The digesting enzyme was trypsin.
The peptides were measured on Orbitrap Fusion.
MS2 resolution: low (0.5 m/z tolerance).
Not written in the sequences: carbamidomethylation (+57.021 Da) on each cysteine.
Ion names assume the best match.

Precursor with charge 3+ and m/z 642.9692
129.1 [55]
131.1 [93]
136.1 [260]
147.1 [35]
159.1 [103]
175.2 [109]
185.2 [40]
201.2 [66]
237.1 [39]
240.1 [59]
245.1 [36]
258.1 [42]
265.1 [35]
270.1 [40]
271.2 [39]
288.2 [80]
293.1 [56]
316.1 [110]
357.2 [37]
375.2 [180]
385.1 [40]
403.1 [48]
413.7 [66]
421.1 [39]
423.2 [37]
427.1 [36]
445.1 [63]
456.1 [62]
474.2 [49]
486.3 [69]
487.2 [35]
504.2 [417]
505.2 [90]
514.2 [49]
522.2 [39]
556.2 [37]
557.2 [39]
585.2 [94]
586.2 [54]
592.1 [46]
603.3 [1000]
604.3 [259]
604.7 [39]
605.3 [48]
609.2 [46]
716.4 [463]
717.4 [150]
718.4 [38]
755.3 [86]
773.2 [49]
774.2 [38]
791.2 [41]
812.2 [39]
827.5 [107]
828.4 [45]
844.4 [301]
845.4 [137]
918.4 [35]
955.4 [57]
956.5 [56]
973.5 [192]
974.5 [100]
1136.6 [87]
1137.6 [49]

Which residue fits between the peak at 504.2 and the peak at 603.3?
Difference 99.1, in line with valine (V) (residue mass 99.1).

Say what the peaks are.
- 175.2: y1
- 288.2: y2
- 375.2: y3
- 504.2: y4
- 603.3: y5
- 716.4: y6
- 844.4: y7
- 973.5: y8
- 1136.6: y9
- 159.1: b2
- 403.1: b4
- 474.2: b5
- 791.2: b8
- 357.2: y3-H2O
- 486.3: y4-H2O
- 827.5: y7-NH3
- 385.1: b4-H2O
- 456.1: b5-H2O
- 585.2: b6-H2O
- 773.2: b8-H2O
- 131.1: a2
- 136.1: imm Y
- 505.2: y4 13C
- 604.3: y5 13C
- 717.4: y6 13C
- 828.4: y7-NH3 13C
- 845.4: y7 13C
- 974.5: y8 13C
- 1137.6: y9 13C

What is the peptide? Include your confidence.
SAEDAESTYEQIVESIR 99%

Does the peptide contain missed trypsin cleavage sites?
No.

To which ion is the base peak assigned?
The ion y5 gives the peak at m/z 603.3; it corresponds to the last 5 residues (VESIR), charge 1+.